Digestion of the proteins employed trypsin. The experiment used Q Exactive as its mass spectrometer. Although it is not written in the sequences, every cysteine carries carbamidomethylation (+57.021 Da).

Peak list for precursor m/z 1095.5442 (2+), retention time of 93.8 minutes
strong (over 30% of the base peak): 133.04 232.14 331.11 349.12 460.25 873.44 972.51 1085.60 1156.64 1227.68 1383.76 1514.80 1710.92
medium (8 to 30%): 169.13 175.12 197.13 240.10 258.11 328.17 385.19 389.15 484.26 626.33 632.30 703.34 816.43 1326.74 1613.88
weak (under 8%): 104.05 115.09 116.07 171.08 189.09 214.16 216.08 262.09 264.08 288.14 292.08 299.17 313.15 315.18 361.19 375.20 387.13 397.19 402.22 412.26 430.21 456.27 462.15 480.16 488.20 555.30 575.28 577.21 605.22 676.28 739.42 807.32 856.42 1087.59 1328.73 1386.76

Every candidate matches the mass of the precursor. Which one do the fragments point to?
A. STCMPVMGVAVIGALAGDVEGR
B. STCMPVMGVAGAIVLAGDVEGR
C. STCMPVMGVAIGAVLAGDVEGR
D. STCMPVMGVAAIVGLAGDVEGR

D

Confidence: near certain
Matched peaks:
104.05 immonium M
133.04 immonium C(cam)
169.13 internal PV-CO
171.08 b2-H2O
175.12 y1
189.09 b2
197.13 internal PV
232.14 y2
262.09 internal TC
264.08 internal CM-CO
288.14 internal VMG
292.08 internal CM
299.17 internal GVAA
328.17 internal MPV
331.11 b3-H2O
349.12 b3
385.19 internal PVMG
460.25 y4
462.15 b4-H2O
480.16 b4
484.26 internal PVMGV
488.20 internal CMPV
555.30 internal PVMGVA
575.28 y5
577.21 b5
632.30 y6
676.28 b6
703.34 y7
807.32 b7
816.43 y8
856.42 y9-NH3
873.44 y9
972.51 y10
1085.60 y11
1156.64 y12
1227.68 y13
1326.74 y14
1383.76 y15
1514.80 y16
1613.88 y17
1710.92 y18